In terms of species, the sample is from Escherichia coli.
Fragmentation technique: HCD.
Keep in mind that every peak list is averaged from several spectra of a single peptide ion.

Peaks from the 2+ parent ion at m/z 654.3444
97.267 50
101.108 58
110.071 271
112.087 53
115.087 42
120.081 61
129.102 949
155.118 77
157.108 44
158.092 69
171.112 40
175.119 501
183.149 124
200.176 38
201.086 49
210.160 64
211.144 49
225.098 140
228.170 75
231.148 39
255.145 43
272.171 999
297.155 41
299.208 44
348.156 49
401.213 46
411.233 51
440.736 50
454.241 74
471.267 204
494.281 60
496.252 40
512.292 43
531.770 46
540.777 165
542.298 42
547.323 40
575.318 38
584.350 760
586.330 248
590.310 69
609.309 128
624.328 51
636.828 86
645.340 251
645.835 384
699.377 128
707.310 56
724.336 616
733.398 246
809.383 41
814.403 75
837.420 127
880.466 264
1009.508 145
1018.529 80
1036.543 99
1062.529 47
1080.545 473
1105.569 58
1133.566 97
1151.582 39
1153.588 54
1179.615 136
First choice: HSLRDDIPGAAR (very high)
Mods: none; Molecular formula: C54H90N20O18; Monoisotopic mass: 1306.6742 Da; Share of listed intensity explained: 47%; Backbone bonds with an ion: 8 of 11; Residues the ladder does not order: H1-S2, L3-R4, P8-G9
Peak assignments:
97.267 50 ?
101.108 58 ?
110.071 271 H immonium
112.087 53 R-NH3 immonium
115.087 42 ?
120.081 61 ?
129.102 949 ?
155.118 77 ?
157.108 44 y1-H2O
158.092 69 y1-NH3
171.112 40 ?
175.119 501 y1
183.149 124 int. IP-CO
200.176 38 ?
201.086 49 ?
210.160 64 ?
211.144 49 int. IP
225.098 140 b2
228.170 75 ?
231.148 39 ?
255.145 43 ?
272.171 999 ?
297.155 41 int. PGAA
299.208 44 ?
348.156 49 ?
401.213 46 ?
411.233 51 ?
440.736 50 ?
454.241 74 y5-NH3
471.267 204 y5
494.281 60 b4
496.252 40 b9++
512.292 43 ?
531.770 46 b10++
540.777 165 ?
542.298 42 y10++
547.323 40 ?
575.318 38 ?
584.350 760 y6
586.330 248 ?
590.310 69 ?
609.309 128 b5
624.328 51 ?
636.828 86 ?
645.340 251 p-H2O++
645.835 384 p-NH3++
699.377 128 y7
707.310 56 b6-NH3
724.336 616 b6
733.398 246 ?
809.383 41 ?
814.403 75 y8
837.420 127 b7
880.466 264 ?
1009.508 145 ?
1018.529 80 ?
1036.543 99 ?
1062.529 47 b10
1080.545 473 ?
1105.569 58 a11
1133.566 97 b11
1151.582 39 ?
1153.588 54 y11-NH3
1179.615 136 ?